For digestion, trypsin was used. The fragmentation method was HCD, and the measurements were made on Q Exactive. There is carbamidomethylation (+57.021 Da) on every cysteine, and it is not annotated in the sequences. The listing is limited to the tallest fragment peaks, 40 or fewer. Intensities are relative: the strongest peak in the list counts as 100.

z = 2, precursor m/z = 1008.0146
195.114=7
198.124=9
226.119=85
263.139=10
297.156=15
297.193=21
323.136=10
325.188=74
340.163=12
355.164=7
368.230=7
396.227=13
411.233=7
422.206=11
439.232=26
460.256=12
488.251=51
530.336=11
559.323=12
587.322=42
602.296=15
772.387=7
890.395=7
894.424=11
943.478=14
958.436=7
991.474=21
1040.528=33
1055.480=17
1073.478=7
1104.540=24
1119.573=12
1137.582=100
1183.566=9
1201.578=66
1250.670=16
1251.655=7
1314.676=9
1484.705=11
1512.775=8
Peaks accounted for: [(1104.540, "y9"), (1201.578, "y10"), (1314.676, "y11"), (340.163, "b3"), (439.232, "b4"), (602.296, "b5"), (943.478, "y8-CH4SO"), (1040.528, "y9-CH4SO"), (1137.582, "y10-CH4SO"), (1183.566, "y10-H2O"), (1250.670, "y11-CH4SO"), (323.136, "b3-NH3"), (422.206, "b4-NH3"), (325.188, "int PQV"), (488.251, "int PQVY"), (587.322, "int PQVYV")]
Putative IDs:
1. [Carbamyl]-APQVYVLPPPEEEM[Oxidation]TKK (very low, 20%)
2. [Carbamyl]-APQVYVLPP[Oxidation]PEEEMTKK (very low, 15%)
Precursor neutral mass: 2014.015 Da